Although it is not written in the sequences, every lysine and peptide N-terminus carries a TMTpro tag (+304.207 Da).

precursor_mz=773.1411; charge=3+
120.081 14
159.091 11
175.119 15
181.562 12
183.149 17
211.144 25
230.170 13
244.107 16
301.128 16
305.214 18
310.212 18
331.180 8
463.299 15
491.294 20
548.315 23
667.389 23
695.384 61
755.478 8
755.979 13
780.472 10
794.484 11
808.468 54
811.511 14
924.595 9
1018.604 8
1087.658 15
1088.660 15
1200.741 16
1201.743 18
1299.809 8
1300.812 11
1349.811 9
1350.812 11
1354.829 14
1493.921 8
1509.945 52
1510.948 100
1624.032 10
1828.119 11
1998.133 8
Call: WGFIPLVIYLGFKR 99%
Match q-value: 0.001
From protein: Mitochondrial import receptor subunit TOM7 homolog (TOMM7, Q9P0U1)
Position in protein: 25-38
Protein's organism: Homo sapiens
Neutral mass: 2316.401 Da
Fragment matches:
120.081,immonium F
159.091,immonium W
175.119,y1
183.149,internal-IP-28
211.144,internal-IP
305.214,tag ion
310.212,internal-PLV
463.299,a1
491.294,b1
548.315,b2
667.389,a3
695.384,b3
755.478,y10(2+)
755.979,y10(2+) M+1
780.472,a4
794.484,y4-17
808.468,b4
811.511,y4
924.595,y5
1018.604,b6
1087.658,y6
1088.660,y6 M+1
1200.741,y7
1201.743,y7 M+1
1299.809,y8
1300.812,y8 M+1
1509.945,y10

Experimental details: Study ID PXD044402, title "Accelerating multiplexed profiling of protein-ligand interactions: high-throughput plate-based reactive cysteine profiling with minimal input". Sampled organism(s): Homo sapiens. Conditions of this sample: strain: HEK293T; material: cell lysate; extract: DBIA-labelled cysteine peptides, streptavidin enrichment. Digest: trypsin. The instrument in this experiment was Orbitrap Eclipse; ions were fragmented by HCD.